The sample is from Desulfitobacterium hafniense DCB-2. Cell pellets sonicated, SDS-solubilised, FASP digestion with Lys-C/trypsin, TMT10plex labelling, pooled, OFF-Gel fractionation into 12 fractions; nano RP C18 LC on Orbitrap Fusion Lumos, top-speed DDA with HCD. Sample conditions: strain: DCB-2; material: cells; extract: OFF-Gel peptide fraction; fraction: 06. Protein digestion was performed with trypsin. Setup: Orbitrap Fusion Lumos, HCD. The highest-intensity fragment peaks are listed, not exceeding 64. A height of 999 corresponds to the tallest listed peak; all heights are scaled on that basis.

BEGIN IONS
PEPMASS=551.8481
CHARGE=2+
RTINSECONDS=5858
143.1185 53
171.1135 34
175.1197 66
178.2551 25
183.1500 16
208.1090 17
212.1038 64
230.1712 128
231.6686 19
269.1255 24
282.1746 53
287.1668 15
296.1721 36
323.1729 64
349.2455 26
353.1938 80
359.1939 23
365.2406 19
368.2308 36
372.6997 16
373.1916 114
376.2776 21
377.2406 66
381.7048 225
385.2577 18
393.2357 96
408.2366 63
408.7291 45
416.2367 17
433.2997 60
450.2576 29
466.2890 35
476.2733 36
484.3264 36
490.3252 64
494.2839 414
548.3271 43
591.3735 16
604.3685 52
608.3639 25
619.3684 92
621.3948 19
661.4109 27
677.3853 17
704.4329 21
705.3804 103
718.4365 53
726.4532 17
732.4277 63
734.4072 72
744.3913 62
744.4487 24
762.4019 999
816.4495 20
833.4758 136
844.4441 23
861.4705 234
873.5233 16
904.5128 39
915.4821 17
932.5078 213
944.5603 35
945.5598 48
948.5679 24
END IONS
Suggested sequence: (+229.16)-FIEVPLR, very likely, 90%
Matched intensity: 13%; Backbone bonds with an ion: 5 of 6; Protein: ABC transporter related (Dhaf_4465, B8FVR6); Residues: 144-150; Species: Desulfitobacterium hafniense; Residues the ladder does not order: P5-L6
Interpreted peaks: y1 (175.1197); tag ion (230.1712); a1 (349.2455); y3-17 (368.2308); b1 (377.2406); y3 (385.2577); y4 (484.3264); b2 (490.3252); a3 (591.3735); b3 (619.3684); b4 (718.4365); y6 (726.4532)
Looks chimeric with: (+229.16)-FINQIM(+15.99)LDGK(+229.16), charge 3, m/z 551.66; its peaks: y1 (376.2776); y2 (433.2997); y3 (548.3271); b3 (604.3685); y4 (661.4109); b4 (732.4277)